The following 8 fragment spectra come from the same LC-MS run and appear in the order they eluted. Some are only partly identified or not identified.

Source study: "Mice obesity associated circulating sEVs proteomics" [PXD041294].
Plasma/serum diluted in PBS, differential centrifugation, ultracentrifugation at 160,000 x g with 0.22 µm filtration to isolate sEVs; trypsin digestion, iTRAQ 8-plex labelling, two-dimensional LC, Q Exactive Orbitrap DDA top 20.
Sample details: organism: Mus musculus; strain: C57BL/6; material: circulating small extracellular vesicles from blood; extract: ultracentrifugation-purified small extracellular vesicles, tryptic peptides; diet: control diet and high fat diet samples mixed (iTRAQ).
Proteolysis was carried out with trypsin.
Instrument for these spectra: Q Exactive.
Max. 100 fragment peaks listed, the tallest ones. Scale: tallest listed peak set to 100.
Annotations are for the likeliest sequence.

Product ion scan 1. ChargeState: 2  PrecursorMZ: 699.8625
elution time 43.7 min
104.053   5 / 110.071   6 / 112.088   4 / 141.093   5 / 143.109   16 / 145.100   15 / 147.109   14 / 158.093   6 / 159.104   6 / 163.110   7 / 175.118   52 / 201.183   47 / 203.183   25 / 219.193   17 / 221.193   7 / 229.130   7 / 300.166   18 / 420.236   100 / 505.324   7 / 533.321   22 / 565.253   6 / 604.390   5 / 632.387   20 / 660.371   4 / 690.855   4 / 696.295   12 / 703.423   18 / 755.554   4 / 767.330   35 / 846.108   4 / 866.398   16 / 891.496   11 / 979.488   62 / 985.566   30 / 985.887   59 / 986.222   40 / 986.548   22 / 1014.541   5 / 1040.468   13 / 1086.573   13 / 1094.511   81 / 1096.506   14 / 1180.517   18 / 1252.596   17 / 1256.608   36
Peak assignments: y1 +R at 175.118, y5 at 565.253, y6 +M at 696.295, y7 +A at 767.330, y8 +V at 866.398, y9 +L at 979.488, b1 +[+304.2054]-N[+0.9840] at 420.236, b2 +L at 533.321, b3 +V at 632.387, b4 +A at 703.423, b6 +MG at 891.496, b7 +C[+45.9877] at 1040.468, y1-NH3 at 158.093, y2-NH3 at 229.130, a2 at 505.324, a3 at 604.390, precursor-H2O²⁺ at 690.855, immonium M at 104.053, immonium R-NH3 at 112.088
First choice: [+304.2054]-N[+0.9840]LVAMGC[+45.9877]LAR
Conf.: 0.90

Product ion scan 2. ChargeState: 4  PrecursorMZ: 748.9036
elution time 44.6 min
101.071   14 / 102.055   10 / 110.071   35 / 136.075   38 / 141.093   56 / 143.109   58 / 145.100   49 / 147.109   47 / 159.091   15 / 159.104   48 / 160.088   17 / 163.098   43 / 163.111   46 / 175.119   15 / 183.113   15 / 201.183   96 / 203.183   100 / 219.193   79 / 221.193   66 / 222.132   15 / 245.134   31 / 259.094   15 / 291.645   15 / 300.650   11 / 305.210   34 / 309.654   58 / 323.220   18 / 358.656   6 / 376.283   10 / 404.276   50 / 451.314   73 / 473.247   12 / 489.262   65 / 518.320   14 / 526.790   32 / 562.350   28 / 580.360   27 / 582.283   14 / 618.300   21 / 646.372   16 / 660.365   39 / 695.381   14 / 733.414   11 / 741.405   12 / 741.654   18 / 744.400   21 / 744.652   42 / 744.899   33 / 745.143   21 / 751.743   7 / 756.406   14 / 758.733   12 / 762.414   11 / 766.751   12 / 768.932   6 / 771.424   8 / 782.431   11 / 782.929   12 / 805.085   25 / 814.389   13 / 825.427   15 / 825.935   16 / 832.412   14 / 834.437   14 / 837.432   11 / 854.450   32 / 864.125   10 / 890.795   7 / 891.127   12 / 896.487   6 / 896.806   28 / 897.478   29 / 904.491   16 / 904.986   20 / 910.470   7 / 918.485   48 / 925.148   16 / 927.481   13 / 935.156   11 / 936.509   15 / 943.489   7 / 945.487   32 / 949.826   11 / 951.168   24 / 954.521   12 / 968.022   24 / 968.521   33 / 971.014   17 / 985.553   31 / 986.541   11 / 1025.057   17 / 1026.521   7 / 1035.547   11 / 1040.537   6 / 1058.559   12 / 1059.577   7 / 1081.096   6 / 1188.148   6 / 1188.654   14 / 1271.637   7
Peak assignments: y1 +K(+304.21) at 451.314, y2 +E(+37.95) at 618.300, y2²⁺ at 309.654, y4 +VD at 832.412, y5 +L at 945.487, y5²⁺ at 473.247, y6 +L at 1058.559, y12²⁺ at 837.432, y15²⁺ +PGL at 971.014, b1 +(+304.21)-V at 404.276, b2 +N at 518.320, b4 +TN at 733.414, b5 +Y at 896.487, b6²⁺ +R at 526.790, b9²⁺ +PGL at 660.365, b11²⁺ +PF at 782.431, b12²⁺ +S at 825.935, b13²⁺ +G at 854.450, b14²⁺ +Q at 918.485, b15²⁺ +V at 968.022, b17²⁺ +LL at 1081.096, b19²⁺ +VD at 1188.148, b20²⁺ +E(+37.95) at 1271.637, y2-H2O²⁺ at 300.650, y3-NH3²⁺ at 358.656, y4-H2O at 814.389, y5-H2O at 927.481, y16-NH3²⁺ at 1040.537, b6-NH3 at 1035.547, b8-H2O at 1188.654, a1 at 376.283, precursor-H2O⁴⁺ at 744.400, precursor-NH3⁴⁺ at 744.652, immonium Q at 101.071, immonium Y at 136.075, intact tag at 305.210, precursor-NH3⁴⁺ isotope at 744.899, precursor-NH3⁴⁺ 2nd isotope at 745.143, b11²⁺ isotope at 782.929, b15²⁺ isotope at 968.521
First choice: (+304.21)-VNTNYRPGLPFSGQVLLVDEK(+304.21) and a calcium ion in place of two protons (+37.947 Da), position not fixed by the fragments
Conf.: 0.90

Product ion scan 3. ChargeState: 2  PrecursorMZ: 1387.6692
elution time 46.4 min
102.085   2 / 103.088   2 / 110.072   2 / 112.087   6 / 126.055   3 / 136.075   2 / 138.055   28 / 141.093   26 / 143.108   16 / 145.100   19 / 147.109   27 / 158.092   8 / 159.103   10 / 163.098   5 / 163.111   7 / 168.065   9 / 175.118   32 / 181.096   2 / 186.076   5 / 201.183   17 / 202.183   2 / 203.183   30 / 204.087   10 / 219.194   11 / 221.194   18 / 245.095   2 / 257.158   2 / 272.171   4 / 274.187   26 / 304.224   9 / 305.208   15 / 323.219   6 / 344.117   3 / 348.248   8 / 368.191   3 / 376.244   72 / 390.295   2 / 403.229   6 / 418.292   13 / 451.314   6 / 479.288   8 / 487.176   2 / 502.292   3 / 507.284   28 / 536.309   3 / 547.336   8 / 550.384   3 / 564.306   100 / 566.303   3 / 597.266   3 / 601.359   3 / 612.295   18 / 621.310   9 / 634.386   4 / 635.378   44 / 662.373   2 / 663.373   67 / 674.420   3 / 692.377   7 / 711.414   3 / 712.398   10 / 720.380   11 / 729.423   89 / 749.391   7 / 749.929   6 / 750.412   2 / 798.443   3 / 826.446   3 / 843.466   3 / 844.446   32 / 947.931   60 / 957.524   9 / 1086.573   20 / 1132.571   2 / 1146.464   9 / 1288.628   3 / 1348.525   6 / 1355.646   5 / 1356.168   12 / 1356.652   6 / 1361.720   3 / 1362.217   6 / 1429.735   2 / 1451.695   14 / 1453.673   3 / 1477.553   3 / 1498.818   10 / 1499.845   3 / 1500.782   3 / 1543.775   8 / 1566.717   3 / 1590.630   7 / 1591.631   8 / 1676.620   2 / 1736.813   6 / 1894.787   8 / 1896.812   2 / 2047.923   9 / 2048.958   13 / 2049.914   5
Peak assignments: y1 +R at 175.118, y2 +V at 274.187, y3 +E at 403.229, y4 +V at 502.292, y5 +V at 601.359, y6 +Q at 729.423, y7 +N(+0.98) at 844.446, y8 +I at 957.524, y9 +E at 1086.573, y11 +SD at 1288.628, y12 +Y at 1451.695, y13 +D at 1566.717, y15 +GL at 1736.813, b1 +(+304.21)-A at 376.244, b2 +M at 507.284, b3 +G at 564.306, b4 +V at 663.373, y1-NH3 at 158.092, y2-NH3 at 257.158, y6-H2O at 711.414, y6-NH3 at 712.398, y7-H2O at 826.446, b6-CH4SO at 843.466, a1 at 348.248, a2 at 479.288, a3 at 536.309, a4 at 635.378, PM(+15.99) internal at 245.095, immonium R-NH3 at 112.087, immonium Y at 136.075, intact tag at 305.208
First choice: (+304.21)-AMGVPM(+15.99)MGLDYSDEIN(+0.98)QVVEVR
Conf.: 0.60
Competing matches: (+304.21)-AMGVPMM(+15.99)GLDYSDEIN(+0.98)QVVEVR (confidence 0.35)
Localization is not certain.

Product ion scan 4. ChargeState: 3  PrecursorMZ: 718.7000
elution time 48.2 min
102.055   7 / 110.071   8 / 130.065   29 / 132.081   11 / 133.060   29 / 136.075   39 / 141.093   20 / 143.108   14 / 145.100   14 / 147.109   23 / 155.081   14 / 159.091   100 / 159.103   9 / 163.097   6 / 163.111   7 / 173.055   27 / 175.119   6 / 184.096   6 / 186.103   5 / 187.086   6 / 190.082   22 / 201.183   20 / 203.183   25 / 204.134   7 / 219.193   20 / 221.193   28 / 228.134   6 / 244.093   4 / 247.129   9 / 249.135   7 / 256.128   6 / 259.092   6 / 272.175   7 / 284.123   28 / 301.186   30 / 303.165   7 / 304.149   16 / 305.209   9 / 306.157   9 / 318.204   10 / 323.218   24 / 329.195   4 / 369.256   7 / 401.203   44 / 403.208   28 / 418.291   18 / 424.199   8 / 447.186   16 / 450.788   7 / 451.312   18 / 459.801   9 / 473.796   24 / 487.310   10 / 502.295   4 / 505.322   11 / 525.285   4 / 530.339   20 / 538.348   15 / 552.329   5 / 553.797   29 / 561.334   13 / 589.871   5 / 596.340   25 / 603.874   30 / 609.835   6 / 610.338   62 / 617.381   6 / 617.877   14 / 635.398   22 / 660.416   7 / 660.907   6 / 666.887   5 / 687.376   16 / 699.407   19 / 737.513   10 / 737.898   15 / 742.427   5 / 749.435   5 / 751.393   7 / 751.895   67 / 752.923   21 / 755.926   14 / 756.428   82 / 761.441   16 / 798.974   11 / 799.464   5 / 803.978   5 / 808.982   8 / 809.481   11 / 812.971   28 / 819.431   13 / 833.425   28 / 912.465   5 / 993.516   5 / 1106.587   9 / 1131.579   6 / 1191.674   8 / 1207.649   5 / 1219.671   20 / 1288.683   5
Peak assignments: y1 +N at 133.060, y2 +G at 190.082, y3 +L at 303.165, b1 +[+304.2054]-K[+304.2054] at 737.513, b1²⁺ at 369.256, b2²⁺ +Y at 450.788, b3²⁺ +C[+45.9877] at 525.285, b4 +G at 1106.587, b4²⁺ at 553.797, b5 +L at 1219.671, b5²⁺ at 610.338, b7²⁺ +PG at 687.376, b8²⁺ +E at 751.895, b9²⁺ +Y at 833.425, y2-NH3 at 173.055, a5 at 1191.674, PGE internal at 284.123, PGEY internal at 447.186, immonium E at 102.055, immonium Y at 136.075, immonium W at 159.091, intact tag at 305.209
First choice: [+304.2054]-K[+304.2054]YC[+45.9877]GLPGEYWLGN
Conf.: 0.90

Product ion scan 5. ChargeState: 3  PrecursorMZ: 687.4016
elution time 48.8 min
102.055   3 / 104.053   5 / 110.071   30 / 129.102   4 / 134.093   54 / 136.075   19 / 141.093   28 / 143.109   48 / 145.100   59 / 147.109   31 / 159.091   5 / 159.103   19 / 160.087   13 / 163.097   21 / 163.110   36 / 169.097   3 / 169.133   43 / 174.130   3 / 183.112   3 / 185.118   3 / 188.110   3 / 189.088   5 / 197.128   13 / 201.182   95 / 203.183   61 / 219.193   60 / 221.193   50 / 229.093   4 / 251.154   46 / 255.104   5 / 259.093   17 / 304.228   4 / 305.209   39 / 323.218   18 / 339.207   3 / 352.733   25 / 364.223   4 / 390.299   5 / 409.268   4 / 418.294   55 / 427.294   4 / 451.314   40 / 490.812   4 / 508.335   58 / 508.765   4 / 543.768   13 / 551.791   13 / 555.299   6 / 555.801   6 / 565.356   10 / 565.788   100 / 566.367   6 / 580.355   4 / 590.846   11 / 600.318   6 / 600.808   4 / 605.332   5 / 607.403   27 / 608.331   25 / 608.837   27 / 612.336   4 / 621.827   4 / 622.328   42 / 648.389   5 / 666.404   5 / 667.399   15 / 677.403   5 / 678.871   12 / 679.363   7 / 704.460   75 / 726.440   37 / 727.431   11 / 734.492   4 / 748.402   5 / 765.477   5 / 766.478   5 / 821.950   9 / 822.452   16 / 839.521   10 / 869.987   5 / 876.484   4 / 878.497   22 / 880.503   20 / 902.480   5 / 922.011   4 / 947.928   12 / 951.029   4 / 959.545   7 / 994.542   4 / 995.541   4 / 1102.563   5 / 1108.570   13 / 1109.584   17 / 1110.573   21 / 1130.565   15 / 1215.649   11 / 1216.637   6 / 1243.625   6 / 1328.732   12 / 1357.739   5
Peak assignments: no assignments
First choice: unidentified

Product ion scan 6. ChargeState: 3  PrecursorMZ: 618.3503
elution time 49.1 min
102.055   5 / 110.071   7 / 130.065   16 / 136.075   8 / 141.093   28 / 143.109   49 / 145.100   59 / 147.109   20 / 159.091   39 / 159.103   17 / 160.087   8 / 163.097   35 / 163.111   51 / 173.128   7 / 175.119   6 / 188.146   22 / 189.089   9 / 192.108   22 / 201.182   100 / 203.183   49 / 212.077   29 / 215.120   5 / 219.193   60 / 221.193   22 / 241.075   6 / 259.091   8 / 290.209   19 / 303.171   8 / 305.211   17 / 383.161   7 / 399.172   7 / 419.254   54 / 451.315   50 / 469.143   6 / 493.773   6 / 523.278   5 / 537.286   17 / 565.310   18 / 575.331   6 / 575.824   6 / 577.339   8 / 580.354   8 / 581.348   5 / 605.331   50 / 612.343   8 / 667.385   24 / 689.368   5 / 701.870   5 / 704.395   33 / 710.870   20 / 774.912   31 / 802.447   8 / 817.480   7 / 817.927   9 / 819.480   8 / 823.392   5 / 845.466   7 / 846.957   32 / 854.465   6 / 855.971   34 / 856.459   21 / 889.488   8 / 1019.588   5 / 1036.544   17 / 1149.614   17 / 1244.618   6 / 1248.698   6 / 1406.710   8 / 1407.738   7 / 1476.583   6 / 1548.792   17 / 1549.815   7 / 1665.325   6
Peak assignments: y1 +K(+304.21) at 451.315, y3 +SE(+21.98) at 689.368, y4 +L at 802.447, y5 +S at 889.488, y6 +F at 1036.544, y7 +L at 1149.614, y8 +V at 1248.698, b1 +(+304.21)-N at 419.254, b2 +W at 605.331, b3 +V at 704.395, b4 +L at 817.480, a2 at 577.339, precursor-H2O³⁺ at 612.343, immonium W at 159.091, intact tag at 305.211
First choice: (+304.21)-NWVLFSLSEK(+304.21), carrying a sodium ion in place of a proton (+21.982 Da) at an undetermined site
Conf.: 0.90

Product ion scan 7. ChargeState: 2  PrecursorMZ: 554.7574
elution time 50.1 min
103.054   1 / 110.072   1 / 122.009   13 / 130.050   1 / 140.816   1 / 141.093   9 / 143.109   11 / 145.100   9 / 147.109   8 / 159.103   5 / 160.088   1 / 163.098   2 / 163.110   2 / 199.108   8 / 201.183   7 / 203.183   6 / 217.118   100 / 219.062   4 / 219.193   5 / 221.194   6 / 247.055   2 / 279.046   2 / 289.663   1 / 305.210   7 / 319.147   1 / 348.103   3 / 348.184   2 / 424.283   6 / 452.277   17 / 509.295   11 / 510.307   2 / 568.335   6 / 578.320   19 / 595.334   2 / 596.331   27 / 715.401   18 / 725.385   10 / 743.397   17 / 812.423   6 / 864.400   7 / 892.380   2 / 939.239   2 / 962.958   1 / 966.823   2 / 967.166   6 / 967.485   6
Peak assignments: y2 +PT at 217.118, b1 +[+304.2054]-F at 452.277, b2 +G at 509.295, b3 +S at 596.331, b4 +F at 743.397, b5 +C[+45.9877] at 892.380, y2-H2O at 199.108, y3-H2O at 348.103, b3-H2O at 578.320, b4-H2O at 725.385, a1 at 424.283, a3 at 568.335, a4 at 715.401, a5 at 864.400, C[+45.9877]P-CO internal at 219.062, C[+45.9877]P internal at 247.055, intact tag at 305.210
First choice: [+304.2054]-FGSFC[+45.9877]PT
Conf.: 0.70

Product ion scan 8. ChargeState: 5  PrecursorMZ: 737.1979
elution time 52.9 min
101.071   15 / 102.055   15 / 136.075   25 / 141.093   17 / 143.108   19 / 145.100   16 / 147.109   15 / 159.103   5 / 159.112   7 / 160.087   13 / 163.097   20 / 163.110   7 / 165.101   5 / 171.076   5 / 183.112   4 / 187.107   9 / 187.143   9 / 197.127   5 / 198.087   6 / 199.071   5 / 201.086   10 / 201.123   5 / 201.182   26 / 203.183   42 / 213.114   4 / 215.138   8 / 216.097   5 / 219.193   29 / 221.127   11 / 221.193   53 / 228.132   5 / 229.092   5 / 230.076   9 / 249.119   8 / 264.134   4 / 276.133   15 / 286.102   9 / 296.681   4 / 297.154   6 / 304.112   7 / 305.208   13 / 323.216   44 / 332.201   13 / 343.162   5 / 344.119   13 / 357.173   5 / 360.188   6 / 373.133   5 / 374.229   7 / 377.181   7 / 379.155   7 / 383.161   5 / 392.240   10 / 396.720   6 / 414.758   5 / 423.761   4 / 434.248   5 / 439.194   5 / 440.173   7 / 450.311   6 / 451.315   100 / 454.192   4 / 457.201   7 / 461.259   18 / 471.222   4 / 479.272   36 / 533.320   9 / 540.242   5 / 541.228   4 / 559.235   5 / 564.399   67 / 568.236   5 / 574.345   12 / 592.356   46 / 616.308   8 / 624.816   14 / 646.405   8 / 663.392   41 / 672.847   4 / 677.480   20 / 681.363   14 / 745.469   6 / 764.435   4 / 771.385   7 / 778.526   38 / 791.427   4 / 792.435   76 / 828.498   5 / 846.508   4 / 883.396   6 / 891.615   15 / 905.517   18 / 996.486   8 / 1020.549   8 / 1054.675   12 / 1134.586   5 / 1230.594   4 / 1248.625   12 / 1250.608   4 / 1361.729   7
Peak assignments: y1 +K(+304.21) at 451.315, y2 +L at 564.399, y3 +L at 677.480, y4 +T at 778.526, y5 +L at 891.615, y6 +Y at 1054.675, b1 +(+304.21)-S at 392.240, b2 +S at 479.272, b3 +I at 592.356, b4 +A at 663.392, b5 +E at 792.435, b6 +L at 905.517, b7 +N(+0.98) at 1020.549, b8 +N at 1134.586, b9 +N at 1248.625, b2-H2O at 461.259, b3-H2O at 574.345, a5 at 764.435, SV-CO internal at 159.112, SI-H2O internal at 183.112, SV internal at 187.107, LT-CO internal at 187.143, LT-H2O internal at 197.127, QS-H2O internal at 198.087, AE internal at 201.086, SI internal at 201.123, LT internal at 215.138, QS internal at 216.097, TF-CO internal at 221.127, NI internal at 228.132, NN internal at 229.092, N(+0.98)N internal at 230.076, TF internal at 249.119, FQ internal at 276.133, SDT-H2O internal at 286.102, SDT internal at 304.112, N(+0.98)NN internal at 344.119, TFQ internal at 377.181, FQY internal at 439.194, LN(+0.98)NN internal at 457.201, TFQY internal at 540.242, immonium Q at 101.071, immonium E at 102.055, immonium Y at 136.075, intact tag at 305.208
First choice: (+304.21)-SSIAELN(+0.98)NNIQSVSDTSSVTFQYLTLLK(+304.21)
Conf.: 0.85
Competing matches: (+304.21)-SSIAELNN(+0.98)NIQSVSDTSSVTFQYLTLLK(+304.21) (confidence 0.10)
Localization is not certain.
PTMs: an iTRAQ 8-plex tag on the N-terminus, deamidation on N7 and an iTRAQ 8-plex tag on K28
Molecular formula: C148[13C]14H265N39[15N]2O55
Calculated monoisotopic mass: 3680.9610 Da